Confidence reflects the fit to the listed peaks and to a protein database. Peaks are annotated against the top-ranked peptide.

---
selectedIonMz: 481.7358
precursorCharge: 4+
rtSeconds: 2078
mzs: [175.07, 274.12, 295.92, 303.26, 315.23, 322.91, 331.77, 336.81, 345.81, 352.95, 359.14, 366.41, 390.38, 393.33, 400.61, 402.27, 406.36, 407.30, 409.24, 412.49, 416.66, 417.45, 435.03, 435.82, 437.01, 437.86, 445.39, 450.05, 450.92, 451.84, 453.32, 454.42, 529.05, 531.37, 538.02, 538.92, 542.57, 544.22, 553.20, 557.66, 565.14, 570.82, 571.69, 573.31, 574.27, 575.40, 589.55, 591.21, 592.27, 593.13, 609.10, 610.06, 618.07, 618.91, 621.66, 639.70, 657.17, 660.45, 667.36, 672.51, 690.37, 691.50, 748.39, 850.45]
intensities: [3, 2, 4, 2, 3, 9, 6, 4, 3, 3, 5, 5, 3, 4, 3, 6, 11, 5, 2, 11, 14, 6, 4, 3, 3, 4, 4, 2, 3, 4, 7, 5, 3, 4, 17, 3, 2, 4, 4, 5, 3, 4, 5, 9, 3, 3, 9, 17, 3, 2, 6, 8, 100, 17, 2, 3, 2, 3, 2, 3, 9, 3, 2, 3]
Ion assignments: 175.07 -> y1, 303.26 -> y2, 402.27 -> y3, 531.37 -> y4, 660.45 -> y5, 589.55 -> y10++, 618.07 -> y11++, 412.49 -> y11+++, 591.21 -> b5, 690.37 -> b6, 850.45 -> b8, 406.36 -> y11-H2O+++, 573.31 -> b5-H2O, 416.66 -> b8-H2O++ or y7++, 538.02 -> y9++ or b10-H2O++, 592.27 -> b5 M+1, 691.50 -> b6 M+1
Likeliest peptide: KMEDSVGCLETAEEVKR (confidence 90%)

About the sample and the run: Source species: Homo sapiens. Recorded for this sample: material: cancer cells. The protease here was trypsin. The instrument was LTQ Orbitrap Velos, and the fragmentation method was CID. Fragment m/z values are accurate only to about 0.5.